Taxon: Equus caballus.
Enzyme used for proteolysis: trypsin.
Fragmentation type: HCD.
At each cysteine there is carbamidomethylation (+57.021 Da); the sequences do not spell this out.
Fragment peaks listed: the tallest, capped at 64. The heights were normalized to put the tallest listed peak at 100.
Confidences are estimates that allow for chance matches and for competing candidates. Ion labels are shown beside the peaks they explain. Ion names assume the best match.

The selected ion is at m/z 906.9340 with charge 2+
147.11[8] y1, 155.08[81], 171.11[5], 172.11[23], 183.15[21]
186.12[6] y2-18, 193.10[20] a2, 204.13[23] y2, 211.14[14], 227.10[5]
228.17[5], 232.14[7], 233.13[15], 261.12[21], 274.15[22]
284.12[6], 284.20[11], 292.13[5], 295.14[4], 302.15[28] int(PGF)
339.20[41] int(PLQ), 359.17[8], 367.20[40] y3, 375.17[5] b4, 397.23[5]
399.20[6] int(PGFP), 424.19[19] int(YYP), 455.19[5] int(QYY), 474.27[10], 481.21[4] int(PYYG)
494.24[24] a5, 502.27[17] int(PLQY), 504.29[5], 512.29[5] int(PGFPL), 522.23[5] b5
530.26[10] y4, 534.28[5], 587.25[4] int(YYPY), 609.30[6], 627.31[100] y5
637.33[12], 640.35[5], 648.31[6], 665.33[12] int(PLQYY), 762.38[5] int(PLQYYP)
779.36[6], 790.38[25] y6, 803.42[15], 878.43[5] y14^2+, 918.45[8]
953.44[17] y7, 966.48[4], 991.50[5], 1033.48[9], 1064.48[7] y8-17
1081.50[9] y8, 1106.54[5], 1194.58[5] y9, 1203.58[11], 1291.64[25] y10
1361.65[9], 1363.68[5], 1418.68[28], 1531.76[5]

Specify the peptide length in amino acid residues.
Length: 15 residues.

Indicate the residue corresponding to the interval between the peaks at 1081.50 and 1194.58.
They sit 113.08 apart, and that matches leucine or isoleucine (L/I) (residue mass 113.08).

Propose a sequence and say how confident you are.
1. GYPGFPLQYYPYYGK, secure

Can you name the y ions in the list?
y1, y2, y3, y4, y5, y6, y7, y8, y9, y10 and y14.

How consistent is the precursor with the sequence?
The theoretical value, m/z 906.9352, yields a relative error of -1.4 ppm.

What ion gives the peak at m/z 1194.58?
The ion at m/z 1194.58 is y9, corresponding to the last 9 residues (LQYYPYYGK), charge 1+.